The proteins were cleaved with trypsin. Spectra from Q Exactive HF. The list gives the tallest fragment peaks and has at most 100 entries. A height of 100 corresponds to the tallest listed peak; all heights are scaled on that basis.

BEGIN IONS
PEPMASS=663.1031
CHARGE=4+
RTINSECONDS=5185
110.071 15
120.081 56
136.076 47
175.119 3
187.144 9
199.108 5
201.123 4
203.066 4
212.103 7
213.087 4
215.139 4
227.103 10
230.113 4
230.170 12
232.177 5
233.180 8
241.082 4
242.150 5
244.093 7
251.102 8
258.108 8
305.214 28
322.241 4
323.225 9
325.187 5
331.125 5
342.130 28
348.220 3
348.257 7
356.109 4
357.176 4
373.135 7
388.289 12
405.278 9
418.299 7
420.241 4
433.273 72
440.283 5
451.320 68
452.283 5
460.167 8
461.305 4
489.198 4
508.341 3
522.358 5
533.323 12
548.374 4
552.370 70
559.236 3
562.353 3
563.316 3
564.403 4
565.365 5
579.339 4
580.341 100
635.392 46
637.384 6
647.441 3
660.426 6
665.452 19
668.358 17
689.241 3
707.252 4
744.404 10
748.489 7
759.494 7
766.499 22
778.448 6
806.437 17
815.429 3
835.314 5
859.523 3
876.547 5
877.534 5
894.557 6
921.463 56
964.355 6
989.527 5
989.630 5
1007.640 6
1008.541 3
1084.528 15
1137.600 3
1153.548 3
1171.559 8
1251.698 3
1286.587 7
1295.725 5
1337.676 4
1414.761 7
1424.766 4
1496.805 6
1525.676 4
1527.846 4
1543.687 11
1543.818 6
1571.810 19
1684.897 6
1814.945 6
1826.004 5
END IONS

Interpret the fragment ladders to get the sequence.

The precursor sits at m/z 663.1031 with charge 4+, so the neutral mass is 2648.383 Da.

Reading the y ions from the C-terminus, with water plus a proton (19.018) as the start:
y1 451.320: +432.302 = K(+304.21)
y2 552.370: +101.050 = T
y3 665.452: +113.082 = L/I
y4 766.499: +101.047 = T
y5 894.557: +128.058 = Q
y6 1007.640: +113.083 = L/I
Last y ion to whole peptide (MH+): 1641.75 = residues not identified by this step

b ladder from the N-terminus, baseline proton = 1.007:
b1 433.273: +432.266 = Q with the terminal +304.21
b2 580.341: +147.068 = F
b4 806.437: +226.096 = possibly E + P
b5 921.463: +115.026 = D
b6 1084.528: +163.065 = Y
b7 1171.559: +87.031 = S
b8 1286.587: +115.028 = D
b10 1543.687: +257.100 = possibly A + W, or C(+57.02) + P, or E + Q

Given the precursor mass, the b ion at 1543.687 and the y ion at 1007.640 break bonds that are 99.07 apart: V

From these steps alone: [TMTpro]-QF(226.096 Da)DYSD(257.100 Da)VLQTLTK[TMTpro]. Mass does not tell L from I, so L stands for either.

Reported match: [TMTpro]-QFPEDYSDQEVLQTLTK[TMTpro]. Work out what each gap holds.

PE weighs 226.095, for the gap of 226.096.
QE weighs 257.101, for the gap of 257.100.
The peptide's calculated mass is 2648.383 Da.

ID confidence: 0.99
Marked peaks: 120.081 -> immonium F; 136.076 -> immonium Y; 187.144 -> int TL-CO; 199.108 -> int PE-CO; 203.066 -> int SD; 212.103 -> int QT-H2O; 215.139 -> int TL; 227.103 -> int PE; 230.113 -> int QT; 242.150 -> int LQ; 244.093 -> int DQ; 251.102 -> int YS; 258.108 -> int QE; 305.214 -> intact tag; 331.125 -> int SDQ; 342.130 -> int PED; 357.176 -> int QEV; 373.135 -> int DQE; 405.278 -> a1; 433.273 -> b1; 451.320 -> y1; 460.167 -> int SDQE; 489.198 -> int FPED; 552.370 -> y2; 563.316 -> b2-NH3; 580.341 -> b2; 647.441 -> y3-H2O; 665.452 -> y3; 707.252 -> int PEDYSD; 748.489 -> y4-H2O; 766.499 -> y4; 806.437 -> b4; 876.547 -> y5-H2O; 877.534 -> y5-NH3; 894.557 -> y5; 921.463 -> b5; 989.630 -> y6-H2O; 1007.640 -> y6; 1084.528 -> b6; 1153.548 -> b7-H2O; 1171.559 -> b7; 1286.587 -> b8; 1525.676 -> b10-H2O; 1543.687 -> b10